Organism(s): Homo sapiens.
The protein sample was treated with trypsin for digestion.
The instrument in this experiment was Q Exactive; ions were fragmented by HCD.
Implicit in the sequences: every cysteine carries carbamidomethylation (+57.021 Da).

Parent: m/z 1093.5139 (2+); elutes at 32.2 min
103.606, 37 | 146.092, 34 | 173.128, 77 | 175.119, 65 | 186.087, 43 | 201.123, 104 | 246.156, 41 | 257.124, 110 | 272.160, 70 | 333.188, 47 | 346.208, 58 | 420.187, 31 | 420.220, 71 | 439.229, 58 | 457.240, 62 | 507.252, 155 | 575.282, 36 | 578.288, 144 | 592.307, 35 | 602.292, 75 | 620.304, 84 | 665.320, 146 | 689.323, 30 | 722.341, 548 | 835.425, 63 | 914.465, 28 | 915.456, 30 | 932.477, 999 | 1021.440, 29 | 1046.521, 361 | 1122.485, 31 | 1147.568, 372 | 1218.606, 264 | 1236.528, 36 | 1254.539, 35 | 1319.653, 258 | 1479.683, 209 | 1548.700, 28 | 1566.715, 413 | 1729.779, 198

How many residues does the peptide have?
A total of 22 residues.

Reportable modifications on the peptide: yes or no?
Negative.

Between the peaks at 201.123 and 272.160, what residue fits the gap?
Gap of 71.037 observed, consistent with residue mass 71.037 for alanine (A).

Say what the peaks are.
175.119: y1, 246.156: y2, 333.188: y3, 420.220: y4, 507.252: y5, 578.288: y6, 665.320: y7, 722.341: y8, 835.425: y9, 932.477: y10, 1046.521: y11, 1147.568: y12, 1218.606: y13, 1319.653: y14, 1479.683: y15, 1566.715: y16, 1729.779: y17, 201.123: b2, 272.160: b3, 457.240: b5, 620.304: b6, 1254.539: b12, 914.465: y10-H2O, 915.456: y10-NH3, 1548.700: y16-H2O, 439.229: b5-H2O, 602.292: b6-H2O, 689.323: b7-H2O, 1021.440: b10-H2O, 1122.485: b11-H2O, 1236.528: b12-H2O, 173.128: a2, 592.307: a6, 186.087: internal GQ, 257.124: internal AGQ, 420.187: internal AGQY

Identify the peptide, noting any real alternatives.
SLAGQYSCTATNPIGSASSSAR (secure, 99%)

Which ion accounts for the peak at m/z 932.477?
The m/z 932.477 peak is y10, meaning the last 10 residues (PIGSASSSAR), charge 1+.

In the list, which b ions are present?
b2, b3, b5, b6 and b12.

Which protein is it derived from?
Titin (TTN, Q8WZ42), residues 9049 to 9070.